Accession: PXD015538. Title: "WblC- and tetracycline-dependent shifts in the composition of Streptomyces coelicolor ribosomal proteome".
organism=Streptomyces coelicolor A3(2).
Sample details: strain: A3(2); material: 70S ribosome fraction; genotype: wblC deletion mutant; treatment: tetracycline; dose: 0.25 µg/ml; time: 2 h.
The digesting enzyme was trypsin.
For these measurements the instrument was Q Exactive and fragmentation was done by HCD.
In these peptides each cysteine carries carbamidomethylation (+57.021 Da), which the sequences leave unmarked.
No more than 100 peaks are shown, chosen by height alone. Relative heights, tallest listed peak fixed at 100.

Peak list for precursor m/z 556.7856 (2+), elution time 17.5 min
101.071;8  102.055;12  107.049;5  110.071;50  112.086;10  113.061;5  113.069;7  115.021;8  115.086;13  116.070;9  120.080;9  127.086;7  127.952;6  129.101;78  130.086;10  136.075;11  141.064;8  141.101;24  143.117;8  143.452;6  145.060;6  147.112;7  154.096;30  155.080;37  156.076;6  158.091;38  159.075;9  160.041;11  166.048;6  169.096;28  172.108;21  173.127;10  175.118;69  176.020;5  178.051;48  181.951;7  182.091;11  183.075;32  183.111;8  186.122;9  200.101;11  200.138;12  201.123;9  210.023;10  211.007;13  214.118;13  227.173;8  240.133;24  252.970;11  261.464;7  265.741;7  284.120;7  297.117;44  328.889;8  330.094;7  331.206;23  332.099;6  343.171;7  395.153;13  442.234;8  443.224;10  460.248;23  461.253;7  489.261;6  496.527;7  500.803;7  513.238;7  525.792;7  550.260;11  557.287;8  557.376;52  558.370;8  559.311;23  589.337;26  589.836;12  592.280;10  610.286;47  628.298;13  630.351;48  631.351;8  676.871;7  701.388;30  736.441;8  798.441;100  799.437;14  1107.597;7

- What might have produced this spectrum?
  QADPAAVEGVR 99%

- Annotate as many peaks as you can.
  - y1, 175.118
- y3, 331.206
- y4, 460.248
- y5, 559.311
- y6, 630.351
- y7, 701.388
- y8, 798.441
- b2, 200.101
- y1-NH3, 158.091
- y4-H2O, 442.234
- y4-NH3, 443.224
- b2-H2O, 182.091
- b2-NH3, 183.075
- b3-H2O, 297.117
- b4-NH3, 395.153
- a1, 101.071
- a2, 172.108
- int. PAA, 240.133
- int. ADP, 284.120
- Imm-E, 102.055
- Imm-R-NH3, 112.086
- y4 M+1, 461.253
- y6 M+1, 631.351
- y8 M+1, 799.437

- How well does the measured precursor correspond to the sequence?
  -5.0 ppm, based on a calculated m/z of 556.7884.

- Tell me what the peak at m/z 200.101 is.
  m/z 200.101 is labelled b2, which refers to the first 2 residues (QA), charge 1+.

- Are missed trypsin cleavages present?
  Zero.